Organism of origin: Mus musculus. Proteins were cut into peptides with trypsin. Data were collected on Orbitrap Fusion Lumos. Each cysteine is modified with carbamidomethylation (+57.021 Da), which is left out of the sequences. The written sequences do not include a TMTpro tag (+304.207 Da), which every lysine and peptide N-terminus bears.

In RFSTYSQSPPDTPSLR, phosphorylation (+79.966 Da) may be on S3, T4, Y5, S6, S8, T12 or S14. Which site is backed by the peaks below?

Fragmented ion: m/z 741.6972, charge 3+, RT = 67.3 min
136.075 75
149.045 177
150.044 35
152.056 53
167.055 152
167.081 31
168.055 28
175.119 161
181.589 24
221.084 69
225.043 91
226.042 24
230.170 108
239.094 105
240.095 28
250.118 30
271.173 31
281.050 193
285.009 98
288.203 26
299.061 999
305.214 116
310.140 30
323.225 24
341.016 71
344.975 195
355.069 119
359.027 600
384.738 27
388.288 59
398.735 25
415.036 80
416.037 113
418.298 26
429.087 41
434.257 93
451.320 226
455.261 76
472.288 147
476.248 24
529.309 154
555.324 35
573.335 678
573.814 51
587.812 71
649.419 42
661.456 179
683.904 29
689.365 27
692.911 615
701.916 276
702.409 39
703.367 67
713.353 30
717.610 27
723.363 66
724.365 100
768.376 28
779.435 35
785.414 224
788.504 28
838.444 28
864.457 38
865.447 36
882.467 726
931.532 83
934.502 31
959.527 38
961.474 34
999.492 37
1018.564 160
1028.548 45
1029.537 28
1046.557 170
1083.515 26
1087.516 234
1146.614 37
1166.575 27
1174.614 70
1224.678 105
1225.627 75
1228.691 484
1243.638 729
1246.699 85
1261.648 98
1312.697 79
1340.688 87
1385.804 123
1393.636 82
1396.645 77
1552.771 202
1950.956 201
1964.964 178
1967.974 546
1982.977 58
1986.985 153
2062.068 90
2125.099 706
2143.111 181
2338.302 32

S8 is the site: RFSTYSQS[Phospho]PPDTPSLR. Placement on S8 fits b7++ at 587.812, b6 at 1046.557 and b7 at 1174.614; placement on S6 does not. Ion(s) b7++ at 587.812, b6 at 1046.557 and b7 at 1174.614: match for S8, no match for Y5. Compatible with b7++ at 587.812, b6 at 1046.557 and b7 at 1174.614: S8. Not compatible: T4.

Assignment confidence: 99%
Labelled peaks: 1243.638 [b8-H3PO4]; 882.467 [y8]; 573.335 [y5]; 785.414 [y7]; 1552.771 [b11-H3PO4]; 1046.557 [b6]; 175.119 [y1]; 1018.564 [a6]; 472.288 [y4]; 305.214 [intact tag]; 1340.688 [b9-H3PO4]; 931.532 [a5]; 455.261 [y4-NH3]; 136.075 [immonium Y]; 587.812 [b7++]; 1174.614 [b7]; 1028.548 [b6-H2O]; 959.527 [b5]; 864.457 [y8-H2O]; 865.447 [y8-NH3]; 779.435 [b4-NH3]; 555.324 [y5-H2O]; 271.173 [y2-NH3]; 310.140 [int(PPD)]; 1029.537 [b6-NH3]; 1166.575 [y11-H3PO4]; 288.203 [y2]; 398.735 [b4++]; 476.248 [y9-H3PO4++]